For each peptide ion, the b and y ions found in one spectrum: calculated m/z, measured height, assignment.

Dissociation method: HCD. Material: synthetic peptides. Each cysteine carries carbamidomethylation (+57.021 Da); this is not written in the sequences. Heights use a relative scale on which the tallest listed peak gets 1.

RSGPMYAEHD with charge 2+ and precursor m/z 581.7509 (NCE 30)
> 271.104 [0.61] = y2+
> 301.162 [0.02] = b3+
> 382.181 [0.04] = b7++
> 400.146 [0.09] = y3+
> 471.183 [0.08] = y4+
> 515.232 [0.46] = b9++
> 529.255 [0.10] = b5+
> 634.247 [0.03] = y5+
> 692.318 [0.15] = b6+
> 763.356 [0.21] = b7+
> 892.398 [1.00] = b8+
> 1006.393 [0.02] = y9+

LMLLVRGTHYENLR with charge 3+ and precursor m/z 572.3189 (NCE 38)
> 175.119 [0.90] = y1+
> 245.132 [0.26] = b2+
> 288.203 [0.10] = y2+
> 358.216 [0.06] = b3+
> 402.246 [0.11] = y3+
> 416.209 [0.06] = y6++
> 573.294 [0.05] = y9++
> 622.828 [0.18] = y10++
> 657.355 [0.06] = b11++
> 679.370 [0.40] = y11++
> 694.352 [0.20] = y5+
> 714.377 [0.06] = b12++
> 735.912 [1.00] = y12++
> 801.433 [0.50] = y13++
> 831.411 [0.06] = y6+
> 989.480 [0.14] = y8+

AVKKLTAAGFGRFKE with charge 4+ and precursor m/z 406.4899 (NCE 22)
> 148.060 [0.09] = y1+
> 171.113 [0.12] = b2+
> 270.697 [0.03] = b5++
> 318.677 [0.02] = y5++
> 321.221 [0.04] = b6++
> 328.175 [0.02] = y9+++
> 356.739 [0.02] = b7++
> 361.858 [0.04] = y10+++
> 392.211 [0.04] = y6++
> 399.552 [0.02] = y11+++
> 400.912 [0.02] = b12+++
> 420.722 [0.21] = y7++
> 427.303 [0.04] = b4+
> 442.251 [0.05] = y12+++
> 449.935 [0.02] = b13+++
> 456.240 [0.35] = y8++
> 484.949 [1.00] = y13+++
> 491.759 [0.34] = y9++
> 492.633 [0.11] = b14+++
> 517.972 [0.21] = y14+++
> 540.387 [0.03] = b5+
> 542.283 [0.13] = y10++
> 598.825 [0.08] = y11++
> 636.346 [0.05] = y5+
> 641.434 [0.02] = b6+
> 662.872 [0.10] = y12++
> 712.472 [0.01] = b7+
> 783.415 [0.01] = y6+
> 840.436 [0.03] = y7+
> 911.473 [0.02] = y8+

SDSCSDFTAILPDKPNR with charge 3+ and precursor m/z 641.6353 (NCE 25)
> 175.119 [0.02] = y1+
> 203.066 [0.41] = b2+
> 257.658 [0.01] = y4++
> 290.098 [0.12] = b3+
> 363.698 [0.12] = y6++
> 386.215 [0.04] = y3+
> 420.240 [0.06] = y7++
> 450.129 [0.05] = b4+
> 476.782 [0.02] = y8++
> 512.301 [0.05] = y9++
> 514.310 [0.08] = y4+
> 562.825 [0.12] = y10++
> 629.337 [0.02] = y5+
> 636.359 [0.17] = y11++
> 652.188 [0.01] = b6+
> 693.872 [0.28] = y12++
> 726.389 [0.34] = y6+
> 737.388 [1.00] = y13++
> 817.404 [0.36] = y14++
> 839.473 [0.11] = y7+
> 860.920 [0.67] = y15++
> 918.433 [0.04] = y16++
> 952.557 [0.04] = y8+
> 971.341 [0.02] = b9+
> 1023.595 [0.03] = y9+
> 1084.425 [0.01] = b10+
> 1124.642 [0.01] = y10+

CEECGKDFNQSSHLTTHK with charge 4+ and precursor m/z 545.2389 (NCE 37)
> 147.113 [0.92] = y1+
> 284.172 [0.47] = y2+
> 290.081 [1.00] = b2+
> 368.709 [0.20] = y6++
> 385.219 [0.30] = y3+
> 419.123 [0.34] = b3+
> 455.741 [0.35] = y8++
> 486.267 [0.67] = y4+
> 599.351 [0.65] = y5+
> 650.326 [0.24] = y11++
> 707.839 [0.31] = y12++
> 736.410 [0.28] = y6+
> 800.397 [0.24] = y14++
> 823.442 [0.37] = y7+
> 910.474 [0.42] = y8+

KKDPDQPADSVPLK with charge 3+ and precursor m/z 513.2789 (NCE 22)
> 292.656 [0.10] = b5++
> 356.685 [0.40] = b6++
> 357.250 [0.20] = y3+
> 405.211 [0.10] = b7++
> 413.737 [1.00] = y8++
> 440.730 [0.30] = b8++
> 498.243 [0.20] = b9++
> 584.304 [0.20] = b5+
> 658.377 [0.30] = y6+
> 712.362 [0.30] = b6+
> 826.467 [0.50] = y8+

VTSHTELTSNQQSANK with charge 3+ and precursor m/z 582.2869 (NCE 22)
> 147.113 [0.21] = y1+
> 201.123 [0.10] = b2+
> 261.156 [0.29] = y2+
> 274.145 [0.04] = y5++
> 328.156 [0.04] = b6++
> 332.193 [0.16] = y3+
> 338.175 [0.21] = y6++
> 384.698 [0.21] = b7++
> 395.196 [0.39] = y7++
> 419.225 [0.83] = y4+
> 425.214 [0.05] = b4+
> 435.222 [0.53] = b8++
> 438.712 [0.65] = y8++
> 478.738 [0.10] = b9++
> 489.236 [0.32] = y9++
> 526.262 [0.04] = b5+
> 535.759 [0.26] = b10++
> 545.778 [0.07] = y10++
> 547.283 [1.00] = y5+
> 599.789 [0.69] = b11++
> 655.305 [0.44] = b6+
> 663.818 [0.34] = b12++
> 675.342 [0.66] = y6+
> 707.334 [0.18] = b13++
> 742.852 [0.08] = b14++
> 768.389 [0.69] = b7+
> 772.869 [0.21] = y14++
> 789.385 [0.62] = y7+
> 799.874 [0.11] = b15++
> 823.392 [0.20] = y15++
> 869.436 [0.56] = b8+
> 876.417 [0.72] = y8+
> 956.468 [0.23] = b9+
> 977.465 [0.11] = y9+
> 1070.511 [0.15] = b10+
> 1198.570 [0.09] = b11+

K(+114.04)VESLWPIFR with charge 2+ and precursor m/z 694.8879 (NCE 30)
> 175.119 [0.07] = y1+
> 322.187 [0.08] = y2+
> 342.214 [0.20] = b2+
> 435.271 [0.02] = y3+
> 471.256 [0.15] = b3+
> 532.324 [0.65] = y4+
> 558.288 [0.04] = b4+
> 671.372 [0.13] = b5+
> 718.404 [0.41] = y5+
> 831.488 [0.13] = y6+
> 857.452 [0.16] = b6+
> 918.520 [0.36] = y7+
> 1047.562 [1.00] = y8+
> 1067.588 [0.02] = b8+
> 1146.631 [0.16] = y9+